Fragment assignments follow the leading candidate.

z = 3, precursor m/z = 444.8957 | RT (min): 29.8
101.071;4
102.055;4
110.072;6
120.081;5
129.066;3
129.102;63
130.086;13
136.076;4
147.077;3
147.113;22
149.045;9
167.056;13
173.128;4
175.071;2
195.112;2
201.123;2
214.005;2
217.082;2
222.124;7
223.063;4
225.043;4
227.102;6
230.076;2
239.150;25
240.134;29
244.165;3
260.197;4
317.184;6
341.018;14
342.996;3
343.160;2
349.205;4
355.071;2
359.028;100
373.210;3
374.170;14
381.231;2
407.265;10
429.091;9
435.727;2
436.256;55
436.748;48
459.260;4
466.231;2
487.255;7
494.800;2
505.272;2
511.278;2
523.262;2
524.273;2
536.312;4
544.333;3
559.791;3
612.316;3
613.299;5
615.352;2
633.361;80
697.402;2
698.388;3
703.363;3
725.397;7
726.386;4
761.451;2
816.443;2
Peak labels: [(147.113, "y(1)"), (373.210, "y(3)"), (703.363, "y(6)"), (816.443, "y(7)"), (523.262, "y(9)(2+)"), (175.071, "b(2)"), (129.102, "y(1)-H2O"), (130.086, "y(1)-NH3"), (147.077, "a(2)"), (102.055, "Imm-E")]
Proposed peptide: SSLNDISDKPEK 0.85
Protein: Electrogenic sodium bicarbonate cotransporter 1 (Slc4a4, O88343)
Organism: Mus musculus
Precursor neutral mass: 1331.665 Da
Specificity: one end was not made by the enzyme
Stretches of unproven order: N4-D5, S7-K9, P10-E11

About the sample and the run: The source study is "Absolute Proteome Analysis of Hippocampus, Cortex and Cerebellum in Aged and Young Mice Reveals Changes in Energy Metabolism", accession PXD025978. Sample from Mus musculus. The proteins had been digested by trypsin. Recorded with HCD fragmentation (instrument: Q Exactive HF).